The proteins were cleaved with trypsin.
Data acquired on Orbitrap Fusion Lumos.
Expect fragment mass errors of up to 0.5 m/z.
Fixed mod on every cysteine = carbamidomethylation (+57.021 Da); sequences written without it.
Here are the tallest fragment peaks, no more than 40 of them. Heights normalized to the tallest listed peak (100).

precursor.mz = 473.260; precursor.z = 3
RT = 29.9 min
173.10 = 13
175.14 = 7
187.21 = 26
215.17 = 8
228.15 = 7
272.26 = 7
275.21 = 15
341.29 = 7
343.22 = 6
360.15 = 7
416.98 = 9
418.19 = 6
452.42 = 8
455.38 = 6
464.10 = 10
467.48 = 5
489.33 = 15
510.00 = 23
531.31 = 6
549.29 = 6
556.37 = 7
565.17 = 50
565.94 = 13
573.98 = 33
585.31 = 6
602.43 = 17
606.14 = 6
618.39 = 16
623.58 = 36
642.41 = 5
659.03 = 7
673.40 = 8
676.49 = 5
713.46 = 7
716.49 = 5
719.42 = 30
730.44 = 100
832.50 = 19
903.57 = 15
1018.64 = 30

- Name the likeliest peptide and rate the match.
  TAVQDALTSIKDR
How sure: confident, 99%

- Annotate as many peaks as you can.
  175.14: y1 | 531.31: y4 | 618.39: y5 | 719.42: y6 | 360.15: y6^2 | 832.50: y7 | 416.98: y7^2 | 903.57: y8 | 452.42: y8^2 | 1018.64: y9 | 510.00: y9^2 | 573.98: y10^2 | 623.58: y11^2 | 659.03: y12^2 | 173.10: b2 | 272.26: b3 | 565.17: b11^2 | 341.29: b7-18^2 | 467.48: parent-18^3

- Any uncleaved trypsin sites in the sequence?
  The enzyme failed to cut after K11, giving a count of 1.

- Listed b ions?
  b2, b3 and b11.

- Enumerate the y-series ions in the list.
  y1, y4, y5, y6, y7, y8, y9, y10, y11 and y12.